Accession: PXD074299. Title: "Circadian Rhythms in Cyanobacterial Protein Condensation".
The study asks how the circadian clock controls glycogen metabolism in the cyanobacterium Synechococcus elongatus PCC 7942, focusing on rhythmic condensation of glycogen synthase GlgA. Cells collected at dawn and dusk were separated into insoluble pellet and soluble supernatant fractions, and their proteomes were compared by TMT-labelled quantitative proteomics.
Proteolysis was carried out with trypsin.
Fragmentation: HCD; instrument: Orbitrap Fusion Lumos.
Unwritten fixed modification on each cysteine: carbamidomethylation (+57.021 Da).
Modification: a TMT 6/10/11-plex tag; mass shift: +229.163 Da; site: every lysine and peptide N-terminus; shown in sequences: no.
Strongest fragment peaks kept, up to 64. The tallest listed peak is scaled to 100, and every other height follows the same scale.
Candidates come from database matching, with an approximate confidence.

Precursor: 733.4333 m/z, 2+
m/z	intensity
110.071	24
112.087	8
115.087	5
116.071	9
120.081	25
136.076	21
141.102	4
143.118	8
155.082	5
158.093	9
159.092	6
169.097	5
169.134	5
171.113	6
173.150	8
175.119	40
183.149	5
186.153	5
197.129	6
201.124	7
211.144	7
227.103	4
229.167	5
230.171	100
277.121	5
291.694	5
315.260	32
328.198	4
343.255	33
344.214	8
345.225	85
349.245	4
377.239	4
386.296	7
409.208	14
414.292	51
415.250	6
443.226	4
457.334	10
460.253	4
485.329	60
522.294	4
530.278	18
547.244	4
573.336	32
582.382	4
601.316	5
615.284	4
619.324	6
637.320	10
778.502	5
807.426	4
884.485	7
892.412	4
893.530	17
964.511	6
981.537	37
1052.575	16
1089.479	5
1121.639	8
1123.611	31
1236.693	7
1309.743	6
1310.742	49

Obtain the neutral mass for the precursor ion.
1464.852 Da, calculated as (m/z − 1.00728) × 2.

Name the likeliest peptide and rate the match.
IAAPPVDIDGIR
P(correct): 0.99

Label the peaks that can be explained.
immonium R-NH3 112.09, AP-CO internal 141.10, GI-CO internal 143.12, y1-NH3 158.09, AP internal 169.10, PV-CO internal 169.13, GI internal 171.11, y1 175.12, PV internal 197.13, intact tag 230.17, a1 315.26, y3-NH3 328.20, b1 343.26, y3 345.23, a2 386.30, PPVD internal 409.21, b2 414.29, y4-NH3 443.23, a3 457.33, y4 460.25, b3 485.33, PPVDI internal 522.29, y5 573.34, b4 582.38, PPVDID internal 637.32, b6 778.50, y8 884.49, b7 893.53, y9-NH3 964.51, y9 981.54, y10 1052.58, b9 1121.64, y11 1123.61

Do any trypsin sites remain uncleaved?
Count: 0.